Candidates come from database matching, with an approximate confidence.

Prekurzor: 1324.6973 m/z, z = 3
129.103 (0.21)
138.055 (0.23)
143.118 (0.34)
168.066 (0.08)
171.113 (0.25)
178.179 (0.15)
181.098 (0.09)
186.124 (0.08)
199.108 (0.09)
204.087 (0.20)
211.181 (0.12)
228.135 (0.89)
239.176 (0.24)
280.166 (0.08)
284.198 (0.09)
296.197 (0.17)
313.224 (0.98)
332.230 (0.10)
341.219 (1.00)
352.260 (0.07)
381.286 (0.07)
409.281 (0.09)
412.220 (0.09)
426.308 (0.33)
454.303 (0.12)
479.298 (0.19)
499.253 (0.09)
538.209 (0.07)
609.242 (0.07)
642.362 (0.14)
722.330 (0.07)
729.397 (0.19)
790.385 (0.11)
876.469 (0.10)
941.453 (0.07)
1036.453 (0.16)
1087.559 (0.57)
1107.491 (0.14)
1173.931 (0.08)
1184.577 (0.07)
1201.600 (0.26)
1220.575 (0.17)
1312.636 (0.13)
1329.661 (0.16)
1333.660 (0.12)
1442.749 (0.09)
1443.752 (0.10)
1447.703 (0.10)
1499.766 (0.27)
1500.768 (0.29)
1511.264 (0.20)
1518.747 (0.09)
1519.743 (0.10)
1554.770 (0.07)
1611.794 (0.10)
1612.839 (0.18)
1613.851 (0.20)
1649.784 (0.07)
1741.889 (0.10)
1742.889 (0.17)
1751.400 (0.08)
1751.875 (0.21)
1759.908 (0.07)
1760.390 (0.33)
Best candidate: GIGLIPTVNSPGHMDAILNAMKELGIQNPNFSYFGKK - 90%
PTMs: none; Elemental formula: C179H283N47O51S2; Theoretical neutral mass: 3971.0437 Da; Intensity explained: 68%; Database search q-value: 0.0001
Peaks accounted for: y1-H2O at 129.103 | a2 at 143.118 | b2 at 171.113 | PT-H2O internal at 181.098 | GK internal at 186.124 | PT internal at 199.108 | b3 at 228.135 | IGL internal at 284.198 | a4 at 313.224 | y3 at 332.230 | b4 at 341.219 | PTVN internal at 412.220 | a5 at 426.308 | b5 at 454.303 | y4 at 479.298 | PTVNS internal at 499.253 | PGHMD internal at 538.209 | PGHMDA internal at 609.242 | y5 at 642.362 | y6 at 729.397 | y7 at 876.469 | y9 at 1087.559 | y10-NH3 at 1184.577 | y10 at 1201.600 | y11-NH3 at 1312.636 | y11 at 1329.661 | y12 at 1442.749 | y12 13C at 1443.752 | y13 at 1499.766 | y13 13C at 1500.768 | y14 at 1612.839 | y14 13C at 1613.851 | y15 at 1741.889 | y15 13C at 1742.889

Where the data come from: Digested with trypsin. Run on Orbitrap Fusion Lumos, fragmented with HCD.